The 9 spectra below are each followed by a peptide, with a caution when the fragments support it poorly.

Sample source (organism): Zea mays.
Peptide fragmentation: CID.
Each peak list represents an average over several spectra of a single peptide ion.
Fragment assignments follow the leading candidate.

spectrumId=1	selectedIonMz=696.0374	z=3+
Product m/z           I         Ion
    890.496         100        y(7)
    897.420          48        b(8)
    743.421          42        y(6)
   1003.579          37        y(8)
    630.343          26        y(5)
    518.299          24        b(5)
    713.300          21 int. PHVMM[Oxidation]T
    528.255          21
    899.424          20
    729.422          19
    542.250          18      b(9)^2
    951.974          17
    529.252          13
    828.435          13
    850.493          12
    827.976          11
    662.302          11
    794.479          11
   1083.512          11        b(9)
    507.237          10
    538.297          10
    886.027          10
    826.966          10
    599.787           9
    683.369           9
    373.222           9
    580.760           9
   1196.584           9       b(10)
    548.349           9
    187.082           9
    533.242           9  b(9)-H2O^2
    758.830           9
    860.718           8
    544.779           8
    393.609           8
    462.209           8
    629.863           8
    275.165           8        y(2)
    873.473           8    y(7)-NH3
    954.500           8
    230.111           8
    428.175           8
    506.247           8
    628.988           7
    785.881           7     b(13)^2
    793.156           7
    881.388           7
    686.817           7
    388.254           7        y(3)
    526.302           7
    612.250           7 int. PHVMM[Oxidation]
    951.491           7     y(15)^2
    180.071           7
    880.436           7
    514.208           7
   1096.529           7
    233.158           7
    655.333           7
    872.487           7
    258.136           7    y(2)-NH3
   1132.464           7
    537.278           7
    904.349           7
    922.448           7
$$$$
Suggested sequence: IAPHVMM[Oxidation]TWIFLNQIQK [50%]; or IAPHVM[Oxidation]MTWIFLNQIQK [45%]

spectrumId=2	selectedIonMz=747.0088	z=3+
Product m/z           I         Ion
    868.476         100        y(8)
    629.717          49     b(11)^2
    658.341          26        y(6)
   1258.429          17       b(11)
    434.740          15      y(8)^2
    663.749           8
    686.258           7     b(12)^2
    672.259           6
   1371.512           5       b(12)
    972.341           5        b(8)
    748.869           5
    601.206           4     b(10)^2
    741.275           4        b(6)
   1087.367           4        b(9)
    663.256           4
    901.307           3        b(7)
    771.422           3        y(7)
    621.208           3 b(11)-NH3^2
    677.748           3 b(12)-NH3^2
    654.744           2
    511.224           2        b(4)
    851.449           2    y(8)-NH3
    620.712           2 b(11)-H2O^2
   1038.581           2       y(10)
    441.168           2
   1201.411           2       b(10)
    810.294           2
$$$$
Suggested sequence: HMIEDDC[Carbamidomethyl]ADNGIPLPNVNSK [99%]

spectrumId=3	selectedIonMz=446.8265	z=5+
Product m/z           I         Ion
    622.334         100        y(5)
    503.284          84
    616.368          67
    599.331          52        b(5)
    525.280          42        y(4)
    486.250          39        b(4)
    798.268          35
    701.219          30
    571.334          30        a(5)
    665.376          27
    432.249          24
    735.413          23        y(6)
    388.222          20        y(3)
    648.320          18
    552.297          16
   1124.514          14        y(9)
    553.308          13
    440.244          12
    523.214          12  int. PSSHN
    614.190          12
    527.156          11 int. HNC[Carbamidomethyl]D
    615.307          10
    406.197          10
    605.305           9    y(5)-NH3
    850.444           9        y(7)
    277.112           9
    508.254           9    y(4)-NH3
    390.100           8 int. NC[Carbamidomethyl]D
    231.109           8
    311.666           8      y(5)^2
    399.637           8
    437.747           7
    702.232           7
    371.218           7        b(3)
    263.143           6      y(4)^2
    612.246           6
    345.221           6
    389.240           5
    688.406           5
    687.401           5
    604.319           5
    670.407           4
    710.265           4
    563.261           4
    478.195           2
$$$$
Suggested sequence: KLEDIVPSSHNC[Carbamidomethyl]DIPHVNR [99%]

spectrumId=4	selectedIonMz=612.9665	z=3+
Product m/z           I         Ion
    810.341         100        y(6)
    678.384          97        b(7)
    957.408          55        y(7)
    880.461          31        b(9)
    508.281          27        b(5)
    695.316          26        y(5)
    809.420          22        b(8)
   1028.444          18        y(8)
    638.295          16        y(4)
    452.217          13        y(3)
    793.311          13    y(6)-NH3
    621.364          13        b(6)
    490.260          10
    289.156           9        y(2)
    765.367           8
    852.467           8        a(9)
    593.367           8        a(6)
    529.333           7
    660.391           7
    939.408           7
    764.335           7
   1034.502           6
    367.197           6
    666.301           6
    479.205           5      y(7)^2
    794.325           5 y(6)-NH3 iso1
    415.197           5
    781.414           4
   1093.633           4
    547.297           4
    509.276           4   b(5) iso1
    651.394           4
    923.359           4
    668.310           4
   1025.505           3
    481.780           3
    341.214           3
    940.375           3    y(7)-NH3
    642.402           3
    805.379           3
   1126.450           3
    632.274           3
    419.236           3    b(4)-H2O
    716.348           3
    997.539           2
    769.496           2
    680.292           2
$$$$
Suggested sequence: HIVSAIGMAFN[Deamidated]GWYNR [99%]

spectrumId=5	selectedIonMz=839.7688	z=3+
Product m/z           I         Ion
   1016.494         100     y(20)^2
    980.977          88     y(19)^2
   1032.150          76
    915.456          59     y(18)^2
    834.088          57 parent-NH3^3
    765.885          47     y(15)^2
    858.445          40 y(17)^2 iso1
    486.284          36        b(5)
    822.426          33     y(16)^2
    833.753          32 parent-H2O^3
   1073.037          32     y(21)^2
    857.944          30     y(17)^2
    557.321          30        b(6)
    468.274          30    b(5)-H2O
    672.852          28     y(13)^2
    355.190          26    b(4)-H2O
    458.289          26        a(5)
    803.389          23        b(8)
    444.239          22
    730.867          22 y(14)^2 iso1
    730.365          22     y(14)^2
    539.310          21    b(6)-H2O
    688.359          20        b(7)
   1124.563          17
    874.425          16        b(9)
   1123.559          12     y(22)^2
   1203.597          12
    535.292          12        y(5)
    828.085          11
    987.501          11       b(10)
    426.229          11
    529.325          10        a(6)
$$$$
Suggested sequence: IGTTLAMDALADGAFPRPPSAAAFR [90%]

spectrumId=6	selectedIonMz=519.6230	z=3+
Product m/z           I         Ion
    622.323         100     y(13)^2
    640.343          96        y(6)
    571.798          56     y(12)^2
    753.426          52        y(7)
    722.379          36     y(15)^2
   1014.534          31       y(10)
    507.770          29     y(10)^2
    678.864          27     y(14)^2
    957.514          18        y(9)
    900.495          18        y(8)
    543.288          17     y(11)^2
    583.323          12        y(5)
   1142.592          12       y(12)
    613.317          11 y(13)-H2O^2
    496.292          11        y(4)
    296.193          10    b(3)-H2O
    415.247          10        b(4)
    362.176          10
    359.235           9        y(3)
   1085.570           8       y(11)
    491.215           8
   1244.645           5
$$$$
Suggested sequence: ISITGAGGFIGSHIAR [99%]

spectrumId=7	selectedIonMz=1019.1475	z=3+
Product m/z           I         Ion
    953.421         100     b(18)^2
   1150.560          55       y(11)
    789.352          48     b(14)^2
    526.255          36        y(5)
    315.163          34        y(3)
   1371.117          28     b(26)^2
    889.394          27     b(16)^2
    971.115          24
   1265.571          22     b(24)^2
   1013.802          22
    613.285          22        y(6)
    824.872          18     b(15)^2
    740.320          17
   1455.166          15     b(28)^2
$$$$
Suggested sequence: KFAHQDEYDSSIGVAEGAPPELTSPNPAQ [90%]

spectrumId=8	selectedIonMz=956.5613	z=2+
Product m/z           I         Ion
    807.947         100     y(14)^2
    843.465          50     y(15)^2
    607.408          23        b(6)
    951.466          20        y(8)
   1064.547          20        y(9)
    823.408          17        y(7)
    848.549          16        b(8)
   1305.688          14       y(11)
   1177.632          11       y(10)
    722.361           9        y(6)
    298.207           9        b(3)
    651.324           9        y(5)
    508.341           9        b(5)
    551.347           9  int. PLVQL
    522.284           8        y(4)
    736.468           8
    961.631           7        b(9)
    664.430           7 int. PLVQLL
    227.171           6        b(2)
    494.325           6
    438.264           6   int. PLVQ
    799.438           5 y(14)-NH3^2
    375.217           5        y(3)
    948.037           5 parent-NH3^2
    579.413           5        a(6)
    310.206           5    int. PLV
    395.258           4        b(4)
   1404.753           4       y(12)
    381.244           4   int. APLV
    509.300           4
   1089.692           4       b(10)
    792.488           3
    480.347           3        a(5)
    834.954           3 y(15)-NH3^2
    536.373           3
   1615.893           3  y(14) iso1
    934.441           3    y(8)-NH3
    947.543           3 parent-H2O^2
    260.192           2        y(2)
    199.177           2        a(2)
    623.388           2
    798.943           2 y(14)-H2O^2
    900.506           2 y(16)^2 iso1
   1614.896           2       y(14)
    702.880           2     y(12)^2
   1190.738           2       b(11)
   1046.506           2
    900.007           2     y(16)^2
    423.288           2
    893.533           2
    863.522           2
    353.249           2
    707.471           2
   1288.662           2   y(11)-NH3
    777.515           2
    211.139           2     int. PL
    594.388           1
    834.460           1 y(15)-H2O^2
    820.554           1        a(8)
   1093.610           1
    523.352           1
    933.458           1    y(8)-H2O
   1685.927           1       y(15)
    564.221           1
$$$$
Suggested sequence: IIAPLVQLLQTAEFDIK [99%]

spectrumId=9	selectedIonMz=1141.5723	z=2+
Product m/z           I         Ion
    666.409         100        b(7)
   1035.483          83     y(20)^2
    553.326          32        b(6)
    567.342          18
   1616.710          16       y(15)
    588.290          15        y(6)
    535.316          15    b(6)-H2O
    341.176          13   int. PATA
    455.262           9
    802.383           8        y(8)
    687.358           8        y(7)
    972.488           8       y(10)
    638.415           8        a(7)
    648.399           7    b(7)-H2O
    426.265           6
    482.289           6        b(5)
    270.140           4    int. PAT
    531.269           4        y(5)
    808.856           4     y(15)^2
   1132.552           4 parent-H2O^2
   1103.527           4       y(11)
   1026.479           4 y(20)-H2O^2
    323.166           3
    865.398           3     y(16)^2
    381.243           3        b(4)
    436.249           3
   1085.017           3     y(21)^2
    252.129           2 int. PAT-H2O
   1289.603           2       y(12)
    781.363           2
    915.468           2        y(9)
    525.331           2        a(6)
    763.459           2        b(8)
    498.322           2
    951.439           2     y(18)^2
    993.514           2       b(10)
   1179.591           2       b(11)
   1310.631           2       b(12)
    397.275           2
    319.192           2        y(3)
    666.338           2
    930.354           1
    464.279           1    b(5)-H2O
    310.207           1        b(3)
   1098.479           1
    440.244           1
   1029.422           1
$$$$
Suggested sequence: IVPATAIPDDWMGLDVGPDATK [99%]